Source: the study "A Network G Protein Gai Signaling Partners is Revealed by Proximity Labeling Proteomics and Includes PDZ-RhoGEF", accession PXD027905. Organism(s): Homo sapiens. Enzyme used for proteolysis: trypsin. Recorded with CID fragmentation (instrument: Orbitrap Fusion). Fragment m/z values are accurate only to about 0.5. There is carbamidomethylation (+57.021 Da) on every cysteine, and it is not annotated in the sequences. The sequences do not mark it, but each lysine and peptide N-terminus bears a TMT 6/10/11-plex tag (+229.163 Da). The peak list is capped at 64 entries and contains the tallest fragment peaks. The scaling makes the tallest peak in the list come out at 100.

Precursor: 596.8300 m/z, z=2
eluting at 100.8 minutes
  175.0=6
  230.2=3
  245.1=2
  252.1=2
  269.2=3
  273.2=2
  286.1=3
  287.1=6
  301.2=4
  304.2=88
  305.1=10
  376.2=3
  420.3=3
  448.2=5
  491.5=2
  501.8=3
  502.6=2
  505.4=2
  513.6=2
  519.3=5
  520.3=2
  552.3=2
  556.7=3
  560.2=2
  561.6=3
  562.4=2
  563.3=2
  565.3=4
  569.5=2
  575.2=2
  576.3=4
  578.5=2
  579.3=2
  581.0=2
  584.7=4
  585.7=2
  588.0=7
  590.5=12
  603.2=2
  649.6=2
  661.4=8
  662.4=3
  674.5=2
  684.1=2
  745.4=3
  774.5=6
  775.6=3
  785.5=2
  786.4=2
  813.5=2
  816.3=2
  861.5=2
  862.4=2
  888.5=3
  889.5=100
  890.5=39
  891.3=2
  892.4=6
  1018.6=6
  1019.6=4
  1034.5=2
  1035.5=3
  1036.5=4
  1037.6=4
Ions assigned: y1 +R at 175.0, y2 +E at 304.2, y7 at 745.4, y8 +F at 892.4, b1 +A at 301.2, b2 +F at 448.2, b3 +A at 519.3, b4 +A at 590.5, b5 +A at 661.4, b6 +L at 774.5, b7 +D at 889.5, b8 +E at 1018.6, y2-H2O at 286.1, y2-NH3 at 287.1, a1 at 273.2, a2 at 420.3, b3 isotope at 520.3, b5 isotope at 662.4, b6 isotope at 775.6, b7 isotope at 890.5, b8 isotope at 1019.6
Peptide: AFAAALDER - confident
Mods: only the fixed ones | Elemental formula: C50[13C]4H86N13[15N]O16 | Theoretical neutral mass: 1191.6451 Da | Precursor error: +0.3 ppm | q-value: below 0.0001 | Taxon: Homo sapiens | Order taken from the database: none